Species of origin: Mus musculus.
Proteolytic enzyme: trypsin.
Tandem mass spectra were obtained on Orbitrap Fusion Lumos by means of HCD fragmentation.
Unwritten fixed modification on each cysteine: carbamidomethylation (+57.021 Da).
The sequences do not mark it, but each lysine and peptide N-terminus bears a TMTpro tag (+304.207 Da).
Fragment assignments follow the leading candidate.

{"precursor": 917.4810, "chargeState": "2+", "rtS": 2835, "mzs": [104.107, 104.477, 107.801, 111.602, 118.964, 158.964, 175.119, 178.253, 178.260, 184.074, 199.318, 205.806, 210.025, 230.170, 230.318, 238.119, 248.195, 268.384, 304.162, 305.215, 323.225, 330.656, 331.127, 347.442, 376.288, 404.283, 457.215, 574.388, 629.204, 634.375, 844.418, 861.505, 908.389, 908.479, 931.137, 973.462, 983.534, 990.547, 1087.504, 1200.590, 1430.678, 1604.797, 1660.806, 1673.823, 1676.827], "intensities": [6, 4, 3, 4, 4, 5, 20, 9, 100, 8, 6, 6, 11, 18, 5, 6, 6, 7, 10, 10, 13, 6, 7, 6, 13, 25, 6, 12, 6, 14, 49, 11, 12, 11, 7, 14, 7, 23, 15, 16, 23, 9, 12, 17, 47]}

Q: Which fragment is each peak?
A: y(1) +R at 175.119, y(2) +E at 304.162, y(7) at 844.418, y(8) +E at 973.462, y(9) +N at 1087.504, y(10) +L at 1200.590, y(12) +TE at 1430.678, b(1) +V at 404.283, b(3) +TE at 634.375, b(5) +LN at 861.505, b(6) +E at 990.547, a(1) at 376.288, p-H2O²⁺ at 908.479, internal SNE at 331.127, intact tag at 305.215

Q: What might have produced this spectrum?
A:
#1 VTELNEPLSNEER, 0.99

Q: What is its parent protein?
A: 14-3-3 protein gamma (Ywhag, P61982), residues 30 to 42.

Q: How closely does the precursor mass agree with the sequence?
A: Against the calculated m/z of 917.4793, the error is +1.8 ppm.

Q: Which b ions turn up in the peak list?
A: b1, b3, b5 and b6.